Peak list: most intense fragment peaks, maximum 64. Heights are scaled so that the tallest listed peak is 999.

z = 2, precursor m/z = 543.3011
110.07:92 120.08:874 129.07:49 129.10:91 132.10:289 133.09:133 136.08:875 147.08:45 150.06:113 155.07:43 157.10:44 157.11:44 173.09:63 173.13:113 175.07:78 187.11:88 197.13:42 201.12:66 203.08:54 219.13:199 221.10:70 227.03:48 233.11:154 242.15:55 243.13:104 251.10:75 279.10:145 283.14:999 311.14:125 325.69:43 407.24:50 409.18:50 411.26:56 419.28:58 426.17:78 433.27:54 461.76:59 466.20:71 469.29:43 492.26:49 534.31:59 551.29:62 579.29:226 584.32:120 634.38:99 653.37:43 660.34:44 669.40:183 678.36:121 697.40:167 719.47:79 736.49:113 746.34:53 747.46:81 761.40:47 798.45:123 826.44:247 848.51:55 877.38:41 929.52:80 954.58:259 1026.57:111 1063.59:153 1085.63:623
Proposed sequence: RPQTTLEQL 90%
PTMs: none
Theoretical neutral mass: 1084.5877 Da
Explained intensity: 14%
Cleavages seen: 4 of 8
Protein's organism: Homo sapiens
Precursor neutral mass: 1084.588 Da
Fragment ions: {"132.10": "y1", "242.15": "y2-H2O", "243.13": "y2-NH3", "584.32": "b5", "669.40": "a6", "697.40": "b6", "798.45": "a7", "826.44": "b7"}

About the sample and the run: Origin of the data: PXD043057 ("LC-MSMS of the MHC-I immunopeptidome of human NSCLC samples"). The analysed material came from Homo sapiens. No enzymatic digestion preceded the measurement of these peptides. Data were collected on orbitrap.